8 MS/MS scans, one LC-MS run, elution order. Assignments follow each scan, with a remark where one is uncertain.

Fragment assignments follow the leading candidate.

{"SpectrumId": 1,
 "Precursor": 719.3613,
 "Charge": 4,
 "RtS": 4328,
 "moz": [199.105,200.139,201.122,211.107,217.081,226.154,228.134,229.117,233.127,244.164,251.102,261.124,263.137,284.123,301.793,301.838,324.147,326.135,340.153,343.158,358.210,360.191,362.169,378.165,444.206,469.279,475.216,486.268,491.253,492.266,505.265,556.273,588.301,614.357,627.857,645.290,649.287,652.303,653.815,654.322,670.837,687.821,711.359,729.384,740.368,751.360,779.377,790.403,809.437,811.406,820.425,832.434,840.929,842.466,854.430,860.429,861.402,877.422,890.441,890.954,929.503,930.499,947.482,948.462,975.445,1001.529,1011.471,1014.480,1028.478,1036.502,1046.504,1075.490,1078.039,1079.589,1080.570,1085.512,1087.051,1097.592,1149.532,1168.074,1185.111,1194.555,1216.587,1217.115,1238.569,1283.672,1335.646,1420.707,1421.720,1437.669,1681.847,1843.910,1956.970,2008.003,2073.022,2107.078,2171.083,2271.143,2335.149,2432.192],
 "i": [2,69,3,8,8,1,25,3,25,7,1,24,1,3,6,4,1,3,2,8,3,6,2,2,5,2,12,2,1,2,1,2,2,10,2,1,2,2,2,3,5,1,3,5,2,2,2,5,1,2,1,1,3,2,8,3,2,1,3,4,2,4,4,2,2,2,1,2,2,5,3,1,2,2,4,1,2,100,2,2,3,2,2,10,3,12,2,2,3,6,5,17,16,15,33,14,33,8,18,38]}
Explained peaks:
| m/z | ion |
|---|---|
| 1097.592 | y10 |
| 200.139 | a2 |
| 2171.083 | y18 |
| 228.134 | b2 |
| 233.127 | int. PY-CO |
| 261.124 | int. PY |
| 1843.910 | y15 |
| 1956.970 | y16 |
| 2107.078 | y18-CH4SO |
| 1283.672 | y11 |
| 475.216 | int. PYVD |
| 614.357 | y5 |
| 217.081 | int. DT |
| 211.107 | b2-NH3 |
| 343.158 | b3 |
| 244.164 | y2 |
| 360.191 | int. PYV |
| 1437.669 | b12-NH3 |
| 1036.502 | y17^2 |
| 729.384 | y6 |
| 444.206 | b4 |
| 1080.570 | y10-NH3 |
| 201.122 | int. SL |
| 358.210 | y3 |
| 229.117 | int. LD |
| 840.929 | y14^2 |
| 1421.720 | y12+i |
| 326.135 | b3-NH3 |
| 1420.707 | y12 |
| 378.165 | int. YVD |
| 929.503 | y8 |
| 588.301 | int. PYVDL |
| 751.360 | int. PYVDLY |
| 1079.589 | y10-H2O |
| 199.105 | int. TP |
| 842.466 | y7 |
| 492.266 | y9-NH3^2 |
| 1194.555 | b10 |
| 486.268 | y4 |
| 1014.480 | b9-NH3 |
| 362.169 | int. TPY |
| 505.265 | int. DLYL |
| 226.154 | y2-H2O |
| 263.137 | int. YV |
Peptide: NLDTPYVDLYLM[Oxidation]HWPASLDKQNPK (99%)
Calculated mass: 2873.4058 Da
Protein match: NADP-dependent oxidoreductase domain-containing protein (SMACR_01090, A0A8S8ZGU4)
Protein positions: 123-146
Precursor neutral mass: 2873.416 Da

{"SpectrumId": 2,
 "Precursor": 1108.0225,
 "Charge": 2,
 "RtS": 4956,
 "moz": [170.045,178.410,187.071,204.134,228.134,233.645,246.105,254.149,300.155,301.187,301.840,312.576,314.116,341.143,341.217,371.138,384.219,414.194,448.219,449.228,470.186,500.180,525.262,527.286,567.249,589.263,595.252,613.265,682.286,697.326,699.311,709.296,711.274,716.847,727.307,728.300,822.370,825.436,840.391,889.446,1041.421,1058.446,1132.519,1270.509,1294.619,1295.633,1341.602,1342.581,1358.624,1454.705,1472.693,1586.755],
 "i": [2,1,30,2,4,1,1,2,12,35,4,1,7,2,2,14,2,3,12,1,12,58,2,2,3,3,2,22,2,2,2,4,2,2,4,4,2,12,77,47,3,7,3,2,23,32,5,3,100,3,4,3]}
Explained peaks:
| m/z | ion |
|---|---|
| 1358.624 | y13 |
| 840.391 | b8-NH3 |
| 889.446 | y9 |
| 301.187 | y3 |
| 1295.633 | y13-CH4SO+i |
| 187.071 | int. GE |
| 1294.619 | y13-CH4SO |
| 300.155 | int. LGE |
| 448.219 | y4 |
| 470.186 | int. PENE |
| 1341.602 | y13-NH3 |
| 727.307 | b7-NH3 |
| 228.134 | int. LN |
| 589.263 | int. PGSSIM[Oxidation] |
| 414.194 | int. GELN |
| 1132.519 | y11 |
| 341.143 | int. PEN |
| 204.134 | y2 |
| 341.217 | int. LNL |
Peptide: C[Carbamidomethyl]GLGELNLPENEPGSSIM[Oxidation]PGK (90%)
Calculated mass: 2214.0297 Da
Protein match: fumarate hydratase (SMACR_05224, A0A8S8ZTA8)
Protein positions: 370-390
Precursor neutral mass: 2214.030 Da

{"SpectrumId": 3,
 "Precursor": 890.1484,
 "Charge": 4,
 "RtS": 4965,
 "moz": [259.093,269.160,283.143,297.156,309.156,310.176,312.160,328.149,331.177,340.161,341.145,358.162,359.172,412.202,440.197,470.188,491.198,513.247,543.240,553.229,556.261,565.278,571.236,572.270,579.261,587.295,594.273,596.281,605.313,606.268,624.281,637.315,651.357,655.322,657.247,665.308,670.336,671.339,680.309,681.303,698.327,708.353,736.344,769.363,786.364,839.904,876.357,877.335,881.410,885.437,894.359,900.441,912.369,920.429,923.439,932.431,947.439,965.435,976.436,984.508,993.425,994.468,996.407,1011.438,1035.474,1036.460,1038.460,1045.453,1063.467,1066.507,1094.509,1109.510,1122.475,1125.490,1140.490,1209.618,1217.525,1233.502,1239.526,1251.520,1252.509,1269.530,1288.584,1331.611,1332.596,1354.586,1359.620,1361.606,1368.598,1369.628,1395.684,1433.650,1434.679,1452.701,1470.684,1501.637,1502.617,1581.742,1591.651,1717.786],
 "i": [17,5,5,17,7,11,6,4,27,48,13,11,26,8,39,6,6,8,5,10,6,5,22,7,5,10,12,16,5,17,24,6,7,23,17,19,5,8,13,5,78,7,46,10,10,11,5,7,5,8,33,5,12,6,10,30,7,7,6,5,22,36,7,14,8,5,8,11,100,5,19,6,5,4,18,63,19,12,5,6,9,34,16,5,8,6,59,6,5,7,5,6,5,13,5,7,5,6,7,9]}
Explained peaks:
| m/z | ion |
|---|---|
| 1063.467 | b12 |
| 1359.620 | b16 |
| 340.161 | int. PGGQ |
| 440.197 | int. PPGGM |
| 932.431 | b11 |
| 359.172 | int. PGGF |
| 624.281 | b7 |
| 606.268 | b7-H2O |
| 297.156 | int. PGAA |
| 1288.584 | b15 |
| 596.281 | a7 |
| 341.145 | int. PGAD |
| 1045.453 | b12-H2O |
| 358.162 | int. VEE |
| 1717.786 | b20 |
| 1035.474 | a12 |
| 513.247 | int. PGGFPG |
| 1501.637 | y15 |
| 309.156 | int. PPGG |
| 556.261 | int. PTVEE |
| 491.198 | y4 |
| 283.143 | a2 |
Peptide: FYGAGGAPPGGMPGAAPGGFPGGQPGADSNDGPTVEEVD (60%)
Precursor neutral mass: 3556.564 Da

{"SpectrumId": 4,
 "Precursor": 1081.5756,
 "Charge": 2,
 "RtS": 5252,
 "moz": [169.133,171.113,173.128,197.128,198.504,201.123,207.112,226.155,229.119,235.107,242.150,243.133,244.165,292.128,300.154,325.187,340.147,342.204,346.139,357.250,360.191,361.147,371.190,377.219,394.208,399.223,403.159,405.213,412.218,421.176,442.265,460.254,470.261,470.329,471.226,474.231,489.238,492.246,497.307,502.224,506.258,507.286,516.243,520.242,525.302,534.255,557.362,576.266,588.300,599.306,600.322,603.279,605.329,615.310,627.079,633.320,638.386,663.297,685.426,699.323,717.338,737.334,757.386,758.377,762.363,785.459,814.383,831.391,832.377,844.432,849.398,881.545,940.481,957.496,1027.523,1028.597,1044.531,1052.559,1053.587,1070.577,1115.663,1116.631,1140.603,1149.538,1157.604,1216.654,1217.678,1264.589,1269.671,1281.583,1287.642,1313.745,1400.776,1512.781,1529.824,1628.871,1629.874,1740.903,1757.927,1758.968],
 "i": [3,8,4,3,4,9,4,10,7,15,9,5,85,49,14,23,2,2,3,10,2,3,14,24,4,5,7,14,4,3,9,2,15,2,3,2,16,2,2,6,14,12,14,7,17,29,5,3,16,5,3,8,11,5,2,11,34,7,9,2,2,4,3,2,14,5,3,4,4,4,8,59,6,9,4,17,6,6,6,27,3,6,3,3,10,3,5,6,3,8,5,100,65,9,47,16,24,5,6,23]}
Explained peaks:
| m/z | ion |
|---|---|
| 1313.745 | y12 |
| 244.165 | y2 |
| 1400.776 | y13 |
| 881.545 | y8 |
| 292.128 | b3 |
| 1529.824 | y14 |
| 638.386 | int. PVQSLI |
| 534.255 | b5 |
| 377.219 | a4 |
| 1629.874 | y15+i |
| 325.187 | int. PVQ |
| 525.302 | int. PVQSL |
| 1028.597 | y9 |
| 1628.871 | y15 |
| 235.107 | b2 |
| 506.258 | a5 |
| 300.154 | int. GLE |
| 516.243 | b5-H2O |
| 371.190 | int. AGLE |
| 405.213 | b4 |
| 762.363 | b7 |
| 605.329 | a6 |
| 633.320 | b6 |
| 226.155 | y2-H2O |
| 357.250 | y3 |
| 1512.781 | y14-NH3 |
| 442.265 | int. QSLI |
| 685.426 | y6 |
| 201.123 | int. SL |
| 242.150 | int. AGL |
| 171.113 | int. GL |
| 849.398 | b8 |
| 1281.583 | b12 |
| 229.119 | int. EV |
| 1757.927 | y16 |
| 243.133 | int. LE |
| 615.310 | b6-H2O |
| 557.362 | y5 |
| 1740.903 | y16-NH3 |
| 399.223 | int. GLEV |
| 831.391 | b8-H2O |
| 173.128 | int. SL-CO |
| 412.218 | int. PVQS |
| 207.112 | a2 |
| 169.133 | int. PV-CO |
| 197.128 | int. PV |
| 342.204 | int. LEV |
| 470.329 | y4 |
Peptide: YAGLEVESPTSFPVQSLIPK (99%)
Calculated mass: 2161.1307 Da
Protein match: Homoserine dehydrogenase (SMACR_06351, A0A8S8ZYU5)
Protein positions: 236-255
Precursor neutral mass: 2161.137 Da

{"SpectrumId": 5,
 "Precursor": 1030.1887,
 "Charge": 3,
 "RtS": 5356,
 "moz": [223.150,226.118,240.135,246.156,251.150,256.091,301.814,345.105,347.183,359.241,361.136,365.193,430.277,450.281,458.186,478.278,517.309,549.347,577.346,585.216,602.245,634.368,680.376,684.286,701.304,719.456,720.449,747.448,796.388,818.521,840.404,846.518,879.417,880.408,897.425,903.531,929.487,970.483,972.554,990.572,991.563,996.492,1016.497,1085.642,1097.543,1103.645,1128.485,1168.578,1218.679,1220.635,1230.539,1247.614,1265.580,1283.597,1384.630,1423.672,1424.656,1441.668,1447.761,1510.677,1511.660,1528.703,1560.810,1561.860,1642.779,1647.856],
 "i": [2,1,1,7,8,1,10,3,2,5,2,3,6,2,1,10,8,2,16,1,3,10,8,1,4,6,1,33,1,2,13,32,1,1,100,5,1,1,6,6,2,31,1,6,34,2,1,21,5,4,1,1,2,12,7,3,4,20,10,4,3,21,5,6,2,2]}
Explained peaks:
| m/z | ion |
|---|---|
| 897.425 | y8 |
| 1097.543 | y10 |
| 747.448 | b7 |
| 846.518 | b8 |
| 996.492 | y9 |
| 1168.578 | y11 |
| 1528.703 | y15 |
| 1441.668 | y14 |
| 577.346 | b5 |
| 840.404 | y7 |
| 1283.597 | y12 |
| 478.278 | b4 |
| 634.368 | b6 |
| 1447.761 | b14 |
| 517.309 | y5 |
| 680.376 | y6 |
| 251.150 | b2 |
| 246.156 | y2 |
| 1085.642 | b11-H2O |
| 972.554 | b10-H2O |
| 990.572 | b10 |
| 430.277 | y4 |
| 719.456 | a7 |
| 1218.679 | b12 |
| 359.241 | y3 |
| 903.531 | b9 |
| 1510.677 | y15-H2O |
| 1424.656 | y14-NH3 |
| 365.193 | b3 |
| 345.105 | int. DND |
| 1423.672 | y14-H2O |
| 1511.660 | y15-NH3 |
| 818.521 | a8 |
| 347.183 | b3-H2O |
| 1647.856 | b16 |
| 1103.645 | b11 |
| 450.281 | a4 |
| 1265.580 | y12-H2O |
| 361.136 | int. SGTD |
| 549.347 | a5 |
| 880.408 | y8-NH3 |
| 1247.614 | y25-H2O^2 |
| 458.186 | int. IDND |
| 879.417 | y8-H2O |
Peptide: HLNIVGIVGSIDNDLSGTDATVGC[Carbamidomethyl]YSALAR (99%)
Calculated mass: 3087.5295 Da
Protein match: ATP-dependent 6-phosphofructokinase (SMACR_01314, A0A8S8ZWE2)
Protein positions: 203-232
Precursor neutral mass: 3087.544 Da

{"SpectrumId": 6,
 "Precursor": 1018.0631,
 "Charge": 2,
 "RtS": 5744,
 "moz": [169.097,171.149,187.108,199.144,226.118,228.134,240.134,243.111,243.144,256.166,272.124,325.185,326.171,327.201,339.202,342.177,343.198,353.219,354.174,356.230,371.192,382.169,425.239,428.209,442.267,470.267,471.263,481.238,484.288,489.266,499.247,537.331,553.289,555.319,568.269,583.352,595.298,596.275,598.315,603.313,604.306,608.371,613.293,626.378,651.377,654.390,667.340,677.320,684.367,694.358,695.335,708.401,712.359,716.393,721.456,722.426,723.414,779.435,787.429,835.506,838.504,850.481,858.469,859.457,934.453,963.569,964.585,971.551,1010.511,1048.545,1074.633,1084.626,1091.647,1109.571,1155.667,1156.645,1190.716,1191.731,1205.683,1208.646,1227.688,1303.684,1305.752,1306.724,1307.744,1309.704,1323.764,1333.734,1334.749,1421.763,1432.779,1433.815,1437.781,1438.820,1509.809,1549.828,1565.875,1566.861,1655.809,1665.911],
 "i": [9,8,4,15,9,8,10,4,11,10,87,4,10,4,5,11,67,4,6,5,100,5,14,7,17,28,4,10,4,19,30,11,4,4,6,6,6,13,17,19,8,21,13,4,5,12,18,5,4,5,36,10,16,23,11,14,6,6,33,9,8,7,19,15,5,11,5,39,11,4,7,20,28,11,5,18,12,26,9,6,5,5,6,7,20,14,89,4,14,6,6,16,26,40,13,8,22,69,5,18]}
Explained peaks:
| m/z | ion |
|---|---|
| 371.192 | b4 |
| 1323.764 | y13 |
| 272.124 | b3 |
| 343.198 | a4 |
| 971.551 | y9 |
| 695.335 | b8-NH3 |
| 787.429 | y7 |
| 470.267 | b5 |
| 1437.781 | y14 |
| 716.393 | y6 |
| 1565.875 | y16 |
| 1084.626 | y10 |
| 603.313 | y5 |
| 489.266 | y4 |
| 858.469 | y8 |
| 598.315 | b7 |
| 442.267 | a5 |
| 712.359 | b8 |
| 199.144 | int. VV |
| 243.144 | int. NK |
| 342.177 | int. VGAN |
| 240.134 | int. PAA |
| 256.166 | int. VVG |
| 169.097 | int. PA |
| 228.134 | int. LN |
| 171.149 | int. VV-CO |
| 1306.724 | y13-NH3 |
| 354.174 | int. ANPA |
| 1305.752 | y13-H2O |
| 694.358 | b8-H2O |
| 1155.667 | y11 |
| 356.230 | int. LNK |
| 934.453 | b11-NH3 |
| 471.263 | y4-H2O |
| 684.367 | a8 |
| 243.111 | int. GAN |
| 484.288 | int. LNKQ |
| 327.201 | int. VVGA |
| 353.219 | int. PAAI |
Peptide: VGDVVGANPAAILAALNKQVD (99%)
Calculated mass: 2034.1110 Da
Protein match: Thioredoxin domain-containing protein (SMACR_04684, A0A8S8ZNI7)
Protein positions: 125-145
Precursor neutral mass: 2034.112 Da
Probably mixed in: LPGLSMQTVVTELDLTYR, 2+, precursor 1018.54. Ions: y5 667.340, y8 1010.511, y10 1208.646, y11 1309.704

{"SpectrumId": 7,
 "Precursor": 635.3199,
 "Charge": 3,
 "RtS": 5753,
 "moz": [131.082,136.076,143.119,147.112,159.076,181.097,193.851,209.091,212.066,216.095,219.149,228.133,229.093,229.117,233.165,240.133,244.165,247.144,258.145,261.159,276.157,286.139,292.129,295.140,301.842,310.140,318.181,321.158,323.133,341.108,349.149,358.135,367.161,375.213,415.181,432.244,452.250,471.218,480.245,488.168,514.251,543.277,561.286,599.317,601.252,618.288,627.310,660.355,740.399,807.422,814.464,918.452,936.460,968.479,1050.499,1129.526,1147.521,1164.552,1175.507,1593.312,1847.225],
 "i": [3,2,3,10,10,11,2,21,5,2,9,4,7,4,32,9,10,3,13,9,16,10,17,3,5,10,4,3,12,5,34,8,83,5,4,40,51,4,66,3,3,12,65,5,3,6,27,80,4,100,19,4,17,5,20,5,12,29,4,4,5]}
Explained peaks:
| m/z | ion |
|---|---|
| 807.422 | y7 |
| 367.161 | b4 |
| 660.355 | y6 |
| 480.245 | b5 |
| 561.286 | y5 |
| 452.250 | a5 |
| 432.244 | y4 |
| 349.149 | b4-H2O |
| 233.165 | int. LF-CO |
| 1164.552 | y10 |
| 627.310 | b6 |
| 209.091 | b2 |
| 1050.499 | y9 |
| 292.129 | b3-H2O |
| 936.460 | y8 |
| 276.157 | y2 |
| 258.145 | y2-H2O |
| 1147.521 | y10-NH3 |
| 543.277 | y5-H2O |
| 181.097 | a2 |
| 147.112 | y1 |
| 310.140 | b3 |
| 159.076 | int. TG |
| 286.139 | int. VEG |
| 261.159 | int. LF |
| 219.149 | int. FV-CO |
| 358.135 | int. NNE |
| 229.093 | int. NN |
| 599.317 | a6 |
| 968.479 | b9 |
| 229.117 | int. VE |
| 918.452 | y8-H2O |
| 471.218 | int. INNE |
| 228.133 | int. IN |
| 415.181 | int. EGVE |
| 740.399 | b7 |
| 318.181 | int. GLF |
| 131.082 | int. TG-CO |
| 247.144 | int. FV |
Peptide: [Gln->pyro-Glu]-QPTGLFINNEFVEGVEK (99%)
Calculated mass: 1902.9363 Da
Protein match: Aldehyde dehydrogenase (SMACR_08869, A0A8S8ZEQ2)
Protein positions: 19-35
Precursor neutral mass: 1902.938 Da

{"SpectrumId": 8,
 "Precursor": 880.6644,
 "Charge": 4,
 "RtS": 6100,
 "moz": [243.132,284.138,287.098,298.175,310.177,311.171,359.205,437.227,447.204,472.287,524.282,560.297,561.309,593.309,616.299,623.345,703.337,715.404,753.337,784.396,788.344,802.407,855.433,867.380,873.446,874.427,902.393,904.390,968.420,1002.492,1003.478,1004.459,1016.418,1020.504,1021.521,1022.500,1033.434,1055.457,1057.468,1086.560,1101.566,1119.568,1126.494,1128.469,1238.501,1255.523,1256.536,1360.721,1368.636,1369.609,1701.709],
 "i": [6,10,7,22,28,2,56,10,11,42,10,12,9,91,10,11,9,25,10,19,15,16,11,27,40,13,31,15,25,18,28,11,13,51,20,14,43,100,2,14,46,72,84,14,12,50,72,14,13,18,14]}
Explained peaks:
| m/z | ion |
|---|---|
| 1055.457 | y8 |
| 593.309 | y4 |
| 1126.494 | y9 |
| 1256.536 | y10+i |
| 1119.568 | b11 |
| 1020.504 | b10 |
| 1255.523 | y10 |
| 1101.566 | b11-H2O |
| 873.446 | b9 |
| 1003.478 | b10-NH3 |
| 310.177 | y2 |
| 867.380 | y6 |
| 968.420 | y7 |
| 298.175 | int. PIS |
| 784.396 | b8-H2O |
| 1002.492 | b10-H2O |
| 802.407 | b8 |
| 1368.636 | y11 |
| 1238.501 | y10-NH3 |
| 855.433 | b9-H2O |
| 447.204 | int. PWY |
| 753.337 | y5 |
| 284.138 | int. PW |
| 703.337 | b7 |
| 287.098 | int. NGD |
| 243.132 | int. LE |
Peptide: VGYNPATVAFVPISGFNGDNMLEASTNC[Carbamidomethyl]PWYK (90%)
Calculated mass: 3518.6275 Da
Protein match: Elongation factor 1-alpha (TEF, Q09069)
Protein positions: 180-211
Precursor neutral mass: 3518.628 Da

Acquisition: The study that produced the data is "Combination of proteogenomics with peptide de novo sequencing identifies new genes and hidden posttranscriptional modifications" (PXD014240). Biological source: Sordaria macrospora. Sample details: strain: R19027 (wild type); genotype: wild type; genome: PRJNA391581; material: mycelium; time: 7 days; medium: BMM liquid medium; method: trypsin digestion, pH 8. The protein sample was treated with trypsin for digestion.